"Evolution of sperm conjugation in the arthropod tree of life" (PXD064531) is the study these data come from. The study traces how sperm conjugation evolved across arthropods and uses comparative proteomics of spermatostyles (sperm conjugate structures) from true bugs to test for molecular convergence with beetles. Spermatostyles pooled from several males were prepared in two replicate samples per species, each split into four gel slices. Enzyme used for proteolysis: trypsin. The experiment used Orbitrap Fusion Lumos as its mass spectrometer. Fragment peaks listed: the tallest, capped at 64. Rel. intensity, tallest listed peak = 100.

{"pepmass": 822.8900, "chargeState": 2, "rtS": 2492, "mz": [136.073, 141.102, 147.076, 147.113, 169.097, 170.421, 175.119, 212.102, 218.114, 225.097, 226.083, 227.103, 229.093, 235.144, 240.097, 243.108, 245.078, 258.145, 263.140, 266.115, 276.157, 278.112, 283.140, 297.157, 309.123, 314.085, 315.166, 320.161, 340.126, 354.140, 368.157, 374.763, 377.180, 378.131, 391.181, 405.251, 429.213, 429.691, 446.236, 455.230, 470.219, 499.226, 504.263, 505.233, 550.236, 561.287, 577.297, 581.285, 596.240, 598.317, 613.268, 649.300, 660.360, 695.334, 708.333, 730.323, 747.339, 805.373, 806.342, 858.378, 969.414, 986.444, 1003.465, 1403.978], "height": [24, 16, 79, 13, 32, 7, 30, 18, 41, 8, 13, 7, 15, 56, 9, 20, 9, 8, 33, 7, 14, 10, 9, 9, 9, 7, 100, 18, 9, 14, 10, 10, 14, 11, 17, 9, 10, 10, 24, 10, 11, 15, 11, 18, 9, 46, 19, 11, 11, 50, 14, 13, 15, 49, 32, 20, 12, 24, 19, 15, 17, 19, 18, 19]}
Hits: {"VYNQNQQQVNNPAQ": 0.99}
Modified residues: none | Formula: C68H105N23O25 | Monoisotopic mass: 1643.7652 Da | Precursor mass error: +0.2 ppm | Share of listed intensity explained: 39% | Backbone bonds with an ion: 9 of 13 | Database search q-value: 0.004 | Peptide ends: one end was not made by the enzyme | Order taken from the database: V1-Y2, N5-Q6, V9-N10
Labelled peaks: 147.08 y1; 218.11 y2; 315.17 y3; 429.21 y4; 263.14 b2; 377.18 b3; 505.23 b4; 747.34 b6; 1003.47 b8; 297.16 y3-H2O; 730.32 b6-NH3; 858.38 b7-NH3; 986.44 b8-NH3; 235.14 a2; 283.14 internal-NPA; 499.23 internal-QNQQ; 136.07 imm(Y)